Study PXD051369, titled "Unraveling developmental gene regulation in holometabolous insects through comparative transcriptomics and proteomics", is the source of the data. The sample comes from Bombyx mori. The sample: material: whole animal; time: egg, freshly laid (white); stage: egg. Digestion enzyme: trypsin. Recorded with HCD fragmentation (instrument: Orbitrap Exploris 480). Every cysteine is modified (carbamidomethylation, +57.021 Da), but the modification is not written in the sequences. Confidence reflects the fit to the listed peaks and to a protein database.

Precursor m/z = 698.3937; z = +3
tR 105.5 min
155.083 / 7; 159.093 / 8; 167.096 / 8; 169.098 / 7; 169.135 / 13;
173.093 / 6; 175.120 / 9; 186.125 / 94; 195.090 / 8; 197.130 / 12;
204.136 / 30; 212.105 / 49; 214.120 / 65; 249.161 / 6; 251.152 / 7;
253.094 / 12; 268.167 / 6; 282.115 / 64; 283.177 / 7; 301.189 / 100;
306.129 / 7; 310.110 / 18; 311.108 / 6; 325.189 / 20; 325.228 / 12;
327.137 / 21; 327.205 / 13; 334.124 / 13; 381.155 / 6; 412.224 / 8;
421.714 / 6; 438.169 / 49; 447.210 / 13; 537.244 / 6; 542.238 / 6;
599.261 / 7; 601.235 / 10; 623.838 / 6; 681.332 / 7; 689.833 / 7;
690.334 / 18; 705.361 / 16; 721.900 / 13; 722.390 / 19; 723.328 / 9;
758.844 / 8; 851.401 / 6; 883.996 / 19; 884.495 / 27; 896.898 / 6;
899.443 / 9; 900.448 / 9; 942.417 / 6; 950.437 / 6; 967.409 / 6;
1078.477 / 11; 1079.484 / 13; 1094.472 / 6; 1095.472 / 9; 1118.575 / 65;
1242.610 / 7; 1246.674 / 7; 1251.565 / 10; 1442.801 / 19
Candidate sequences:
  NVIPNLPVKPGLEGYVMPR	90%
Calculated monoisotopic mass: 2092.1503 Da
Error: +4.3 ppm
Intensity explained: 35%
Bonds covered: 6 of 18
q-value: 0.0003
Protein match: DNA replication licensing factor MCM5 (A0A8R2DJY0)
Position in protein: 173-191
Species: Bombyx mori
Precursor neutral mass: 2092.159 Da
Fragment ions: y_1 +R 175.120; y_10 1118.575; y_11 +K 1246.674; y_11^2 623.838; y_13 +PV 1442.801; y_13^2 721.900; y_16^2 +PNL 883.996; b_2 +NV 214.120; b_3 +I 327.205; a_2 186.125; PGL internal 268.167; KPG internal 283.177; IPN internal 325.189; PVK internal 325.228; y_16^2+i 884.495